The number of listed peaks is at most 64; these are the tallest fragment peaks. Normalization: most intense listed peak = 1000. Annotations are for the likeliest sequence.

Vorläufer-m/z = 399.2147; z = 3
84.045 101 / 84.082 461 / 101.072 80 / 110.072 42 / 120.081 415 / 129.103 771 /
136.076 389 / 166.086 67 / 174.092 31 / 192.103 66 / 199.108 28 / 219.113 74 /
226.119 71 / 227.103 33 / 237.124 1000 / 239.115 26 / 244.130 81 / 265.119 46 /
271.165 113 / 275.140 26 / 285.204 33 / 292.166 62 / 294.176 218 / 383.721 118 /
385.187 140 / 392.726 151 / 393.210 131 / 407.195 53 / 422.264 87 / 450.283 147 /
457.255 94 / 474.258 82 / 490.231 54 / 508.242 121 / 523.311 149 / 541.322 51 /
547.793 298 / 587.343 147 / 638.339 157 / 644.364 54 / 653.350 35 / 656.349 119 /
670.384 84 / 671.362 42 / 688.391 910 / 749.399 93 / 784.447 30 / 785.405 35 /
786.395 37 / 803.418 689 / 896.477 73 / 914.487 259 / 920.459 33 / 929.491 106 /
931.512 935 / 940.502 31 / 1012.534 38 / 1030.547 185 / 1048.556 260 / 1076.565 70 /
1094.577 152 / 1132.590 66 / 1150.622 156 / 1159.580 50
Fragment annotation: 166.086 y1 +F, 450.283 y3 +RK, 587.343 y4 +H, 688.391 y5 +T, 803.418 y6 +D, 931.512 y7 +K, 1094.577 y8 +Y, 547.793 y8²⁺, 265.119 b2 +TY, 393.210 b3 +K, 508.242 b4 +D, 1030.547 b8, 670.384 y5-H2O, 671.362 y5-NH3, 785.405 y6-H2O, 786.395 y6-NH3, 914.487 y7-NH3, 457.255 y7-H2O²⁺, 1076.565 y8-H2O, 490.231 b4-H2O, 1012.534 b8-H2O, 237.124 a2, 239.115 TH internal, 244.130 KD internal, 285.204 RK internal, 292.166 YK internal, 407.195 YKD internal, 422.264 HRK internal, 523.311 THRK internal, 84.082 imm K-NH3, 110.072 imm H, 120.081 imm F, 136.076 imm Y
Best match: TYKDTHRKF
P(correct): 99%
From protein: Intraflagellar transport protein 88 homolog (IFT88, Q13099); Location: 676-684; Protein's organism: Homo sapiens; Observed mass: 1194.622 Da

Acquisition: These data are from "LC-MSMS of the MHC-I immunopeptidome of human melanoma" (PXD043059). Organism of origin: Homo sapiens. Measurement was carried out with no protease digestion. The instrument was orbitrap.